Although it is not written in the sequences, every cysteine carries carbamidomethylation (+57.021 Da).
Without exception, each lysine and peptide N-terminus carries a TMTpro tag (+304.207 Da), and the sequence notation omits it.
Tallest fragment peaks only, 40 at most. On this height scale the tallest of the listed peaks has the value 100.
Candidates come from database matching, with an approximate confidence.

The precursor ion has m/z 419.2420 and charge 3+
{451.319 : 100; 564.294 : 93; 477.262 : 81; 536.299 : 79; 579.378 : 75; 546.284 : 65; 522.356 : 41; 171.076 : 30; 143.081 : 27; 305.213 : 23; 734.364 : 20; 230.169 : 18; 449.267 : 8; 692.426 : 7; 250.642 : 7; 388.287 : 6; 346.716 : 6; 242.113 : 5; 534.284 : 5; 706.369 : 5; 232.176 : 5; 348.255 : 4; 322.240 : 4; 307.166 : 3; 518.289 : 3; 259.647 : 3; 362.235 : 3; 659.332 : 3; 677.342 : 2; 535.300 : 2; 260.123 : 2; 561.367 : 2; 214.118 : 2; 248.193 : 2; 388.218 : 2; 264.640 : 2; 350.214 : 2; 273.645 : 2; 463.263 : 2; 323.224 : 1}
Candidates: {"DGSP[Oxidation]GAK": "probable"}
Monoisotopic mass: 1254.7065 Da; Matched intensity: 90%; Backbone bonds with an ion: 5 of 6; From protein: Collagen alpha-1(I) chain (COL1A1, P02452); Protein positions: 1027-1033; Protein's organism: Homo sapiens
Fragment annotation:
- 143.081: int(P[Oxidation]G-CO)
- 171.076: int(P[Oxidation]G)
- 242.113: int(P[Oxidation]GA)
- 305.213: whole tag
- 346.716: y4^2+
- 449.267: a2
- 451.319: y1
- 477.262: b2
- 522.356: y2
- 536.299: a3
- 546.284: b3-H2O
- 561.367: y3-H2O
- 564.294: b3
- 579.378: y3
- 659.332: b4-H2O
- 677.342: b4
- 692.426: y4
- 706.369: a5
- 734.364: b5

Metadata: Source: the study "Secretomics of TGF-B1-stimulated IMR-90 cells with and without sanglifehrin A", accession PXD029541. Sample source (organism): Homo sapiens. Conditioned medium (secretome) of IMR-90 fibroblasts; trypsin digestion, TMT labelling, pooling and fractionation; LC-MS/MS on an Orbitrap Fusion Lumos. Sample details: strain: IMR-90; material: lung fibroblast culture supernatant (secretome); method: TMT multiplexed, Orbitrap Fusion Lumos; extract: tryptic peptides. Digestion was done with trypsin.